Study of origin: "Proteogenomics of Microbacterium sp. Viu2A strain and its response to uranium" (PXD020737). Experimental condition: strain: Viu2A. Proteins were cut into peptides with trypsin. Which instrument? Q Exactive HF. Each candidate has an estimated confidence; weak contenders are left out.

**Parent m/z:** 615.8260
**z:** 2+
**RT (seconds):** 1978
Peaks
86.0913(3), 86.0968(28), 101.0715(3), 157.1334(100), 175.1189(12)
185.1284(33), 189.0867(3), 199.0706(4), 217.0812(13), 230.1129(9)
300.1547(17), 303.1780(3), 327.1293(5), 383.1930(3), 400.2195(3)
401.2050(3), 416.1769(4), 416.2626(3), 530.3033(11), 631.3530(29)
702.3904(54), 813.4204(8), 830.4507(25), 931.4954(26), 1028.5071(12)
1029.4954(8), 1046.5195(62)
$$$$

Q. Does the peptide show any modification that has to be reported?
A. None to report.

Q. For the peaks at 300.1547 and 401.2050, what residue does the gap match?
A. The gap comes to 101.0503. The residue that fits is threonine (T), residue mass 101.0477.

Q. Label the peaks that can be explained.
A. 86.10 -> imm L/I, 101.07 -> imm Q, 157.13 -> a2, 175.12 -> y1, 185.13 -> b2, 189.09 -> int(DT-CO), 199.07 -> int(DT-H2O), 217.08 -> int(DT), 230.11 -> int(TQ), 300.15 -> b3, 303.18 -> y2, 383.19 -> b4-H2O, 400.22 -> int(ATNL), 401.21 -> b4, 416.18 -> int(DTQA), 416.26 -> y3, 530.30 -> y4, 631.35 -> y5, 702.39 -> y6, 813.42 -> y7-NH3, 830.45 -> y7, 931.50 -> y8, 1028.51 -> y9-H2O, 1029.50 -> y9-NH3, 1046.52 -> y9

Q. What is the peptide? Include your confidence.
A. AIDTQATNLQR
Probability: 0.99

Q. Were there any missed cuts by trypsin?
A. None present.

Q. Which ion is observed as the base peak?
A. m/z 157.1334 = a2; the first 2 residues (AI), charge 1+, minus CO.

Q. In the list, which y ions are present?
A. y1, y2, y3, y4, y5, y6, y7, y8 and y9.